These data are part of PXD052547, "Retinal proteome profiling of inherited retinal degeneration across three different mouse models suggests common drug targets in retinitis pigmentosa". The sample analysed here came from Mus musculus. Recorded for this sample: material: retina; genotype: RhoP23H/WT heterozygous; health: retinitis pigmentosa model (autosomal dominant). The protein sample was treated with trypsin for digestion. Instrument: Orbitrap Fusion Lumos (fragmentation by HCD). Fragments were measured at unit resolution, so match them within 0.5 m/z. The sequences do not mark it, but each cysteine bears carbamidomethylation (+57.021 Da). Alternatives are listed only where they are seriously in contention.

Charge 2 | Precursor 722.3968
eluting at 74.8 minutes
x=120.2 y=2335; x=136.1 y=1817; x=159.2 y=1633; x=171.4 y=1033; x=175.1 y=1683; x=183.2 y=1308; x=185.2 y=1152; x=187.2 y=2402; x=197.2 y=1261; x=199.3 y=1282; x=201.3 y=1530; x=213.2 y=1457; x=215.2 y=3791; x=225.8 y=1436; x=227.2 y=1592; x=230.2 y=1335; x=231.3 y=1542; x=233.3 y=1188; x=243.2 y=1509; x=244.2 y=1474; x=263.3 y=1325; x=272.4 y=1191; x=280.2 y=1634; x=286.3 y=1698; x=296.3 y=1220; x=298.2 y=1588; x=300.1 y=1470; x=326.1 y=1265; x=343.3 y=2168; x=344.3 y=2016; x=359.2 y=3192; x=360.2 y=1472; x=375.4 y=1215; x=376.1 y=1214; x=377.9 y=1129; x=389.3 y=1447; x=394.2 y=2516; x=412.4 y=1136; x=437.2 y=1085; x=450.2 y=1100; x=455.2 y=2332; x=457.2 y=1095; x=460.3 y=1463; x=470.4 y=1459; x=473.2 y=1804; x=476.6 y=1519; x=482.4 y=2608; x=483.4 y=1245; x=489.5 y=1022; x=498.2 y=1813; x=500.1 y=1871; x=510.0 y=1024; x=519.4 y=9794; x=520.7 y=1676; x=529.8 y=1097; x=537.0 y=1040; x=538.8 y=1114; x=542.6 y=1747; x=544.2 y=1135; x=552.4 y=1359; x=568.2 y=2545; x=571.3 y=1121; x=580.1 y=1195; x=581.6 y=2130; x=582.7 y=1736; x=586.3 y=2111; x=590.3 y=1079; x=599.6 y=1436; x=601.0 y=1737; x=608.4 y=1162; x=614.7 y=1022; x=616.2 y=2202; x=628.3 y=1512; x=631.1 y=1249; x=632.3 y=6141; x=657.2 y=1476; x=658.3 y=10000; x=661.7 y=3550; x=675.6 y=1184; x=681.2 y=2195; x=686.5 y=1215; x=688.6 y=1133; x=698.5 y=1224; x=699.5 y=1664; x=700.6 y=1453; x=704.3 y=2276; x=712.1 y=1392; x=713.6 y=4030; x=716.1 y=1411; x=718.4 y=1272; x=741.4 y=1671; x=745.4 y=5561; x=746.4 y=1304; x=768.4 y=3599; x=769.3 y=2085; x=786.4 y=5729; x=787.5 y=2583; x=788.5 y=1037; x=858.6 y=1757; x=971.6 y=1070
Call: ELTELLLLCPSR
Conf.: 99%
Chemical formula: C63H110N16O20S
Calculated mass: 1442.7803 Da
Protein match: PR domain zinc finger protein 8 (Prdm8, Q8BZ97)
Observed mass: 1442.779 Da
Order taken from the database: T3-E4, P10-S11
Assignments: [(175.1, "y1"), (359.2, "y3"), (519.4, "y4"), (632.3, "y5"), (745.4, "y6"), (971.6, "y8"), (658.3, "y11^2+"), (243.2, "b2"), (473.2, "b4"), (586.3, "b5"), (699.5, "b6"), (326.1, "b3-H2O"), (455.2, "b4-H2O"), (215.2, "a2"), (713.6, "precursor-H2O^2+"), (746.4, "y6 iso1")]